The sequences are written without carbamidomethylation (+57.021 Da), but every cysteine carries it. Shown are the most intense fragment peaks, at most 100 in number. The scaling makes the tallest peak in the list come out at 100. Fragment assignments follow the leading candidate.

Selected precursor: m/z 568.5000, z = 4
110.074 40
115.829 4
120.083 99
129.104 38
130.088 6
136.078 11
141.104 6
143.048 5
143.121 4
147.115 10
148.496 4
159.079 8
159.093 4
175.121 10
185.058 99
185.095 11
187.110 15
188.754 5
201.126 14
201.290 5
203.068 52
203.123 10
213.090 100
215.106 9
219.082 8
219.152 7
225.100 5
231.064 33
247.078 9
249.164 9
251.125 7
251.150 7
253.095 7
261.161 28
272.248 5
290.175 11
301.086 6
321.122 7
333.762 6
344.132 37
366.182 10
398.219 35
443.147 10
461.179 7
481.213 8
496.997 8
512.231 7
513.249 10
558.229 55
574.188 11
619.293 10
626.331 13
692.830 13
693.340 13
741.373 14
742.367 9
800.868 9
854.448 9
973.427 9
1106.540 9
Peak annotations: 147.12 [y_1], 261.16 [y_2], 398.22 [y_3], 513.25 [y_4], 626.33 [y_5], 741.37 [y_6], 854.45 [y_7], 1106.54 [y_9], 619.29 [y_10^2], 692.83 [y_11^2], 742.37 [y_12^2], 231.06 [b_2], 443.15 [b_4], 574.19 [b_5], 129.10 [y_1-H2O], 130.09 [y_1-NH3], 203.07 [a_2], 344.13 [internal-PDM], 366.18 [internal-DHL], 461.18 [internal-DMVD], 481.21 [internal-DHLD], 558.23 [internal-PDMVD], 110.07 [imm(H)], 120.08 [imm(F)]
Peptide: DDPDMVDVFMDHLDIDHNK [firm]
Molecular formula: C96H143N25O35S2
Share of listed intensity explained: 55%
Cleavages seen: 14 of 18
Protein's organism: Homo sapiens
Observed mass: 2269.971 Da

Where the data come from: Sample: Homo sapiens. Fragmentation method: HCD.